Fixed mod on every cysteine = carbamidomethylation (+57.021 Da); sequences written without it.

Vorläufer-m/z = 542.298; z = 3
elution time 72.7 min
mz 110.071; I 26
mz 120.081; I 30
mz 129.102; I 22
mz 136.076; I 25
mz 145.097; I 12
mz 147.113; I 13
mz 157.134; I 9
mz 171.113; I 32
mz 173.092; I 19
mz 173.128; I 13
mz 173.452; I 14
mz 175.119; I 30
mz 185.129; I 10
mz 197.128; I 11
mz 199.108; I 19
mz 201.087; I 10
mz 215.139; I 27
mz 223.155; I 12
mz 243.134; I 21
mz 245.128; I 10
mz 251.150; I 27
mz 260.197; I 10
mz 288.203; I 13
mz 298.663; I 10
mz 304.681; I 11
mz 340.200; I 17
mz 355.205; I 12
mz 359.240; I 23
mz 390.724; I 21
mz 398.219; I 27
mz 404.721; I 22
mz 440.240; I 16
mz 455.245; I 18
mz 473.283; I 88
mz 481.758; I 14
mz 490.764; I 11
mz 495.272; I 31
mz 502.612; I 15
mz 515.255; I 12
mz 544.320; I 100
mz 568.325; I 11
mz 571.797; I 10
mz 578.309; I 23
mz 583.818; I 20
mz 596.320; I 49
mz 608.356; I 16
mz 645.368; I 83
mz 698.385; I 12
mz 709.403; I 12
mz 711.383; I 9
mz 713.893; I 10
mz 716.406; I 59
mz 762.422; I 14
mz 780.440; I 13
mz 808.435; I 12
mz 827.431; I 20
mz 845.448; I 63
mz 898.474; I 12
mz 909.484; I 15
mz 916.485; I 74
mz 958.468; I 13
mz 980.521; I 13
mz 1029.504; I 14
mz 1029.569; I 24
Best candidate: TPFLHIAEATANALR - almost certain
Calculated mass: 1623.8733 Da
Explained intensity: 78%
Bond coverage: 13 of 14
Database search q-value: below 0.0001
From protein: Aspartate racemase (SMUL_0108, A0AA86AIM2)
Residues: 99-113
Organism: Sulfurospirillum multivorans
Precursor neutral mass: 1623.872 Da
What each peak is: 175.119: y1+, 288.203: y2+, 359.240: y3+, 473.283: y4+, 544.320: y5+, 645.368: y6+, 716.406: y7+, 845.448: y8+, 916.485: y9+, 1029.569: y10+, 583.818: y11++, 713.893: y13++, 762.422: y14++, 199.108: b2+, 596.320: b5+, 298.663: b5++, 709.403: b6+, 355.205: b6++, 780.440: b7+, 390.724: b7++, 909.484: b8+, 455.245: b8++, 980.521: b9+, 490.764: b9++, 827.431: y8-H2O+, 898.474: y9-H2O+, 578.309: b5-H2O+, 481.758: b9-H2O++, 171.113: a2+, 568.325: a5+, 145.097: AT-CO internal, 157.134: IA-CO internal, 173.092: AT internal, 185.129: IA internal, 201.087: AE internal, 223.155: LH-CO internal, 245.128: PF internal, 251.150: LH internal, 398.219: FLH internal, 495.272: PFLH internal, 608.356: PFLHI internal, 110.071: imm H, 120.081: imm F

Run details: The study covers Sulfurospirillum multivorans and Sulfurospirillum cavolei NBRC 109482. Sample details: material: cells; extract: crude extract, short SDS gel cleanup. The enzyme used for digestion was trypsin. The peptide ions were fragmented by HCD; the mass spectrometer was Orbitrap Fusion.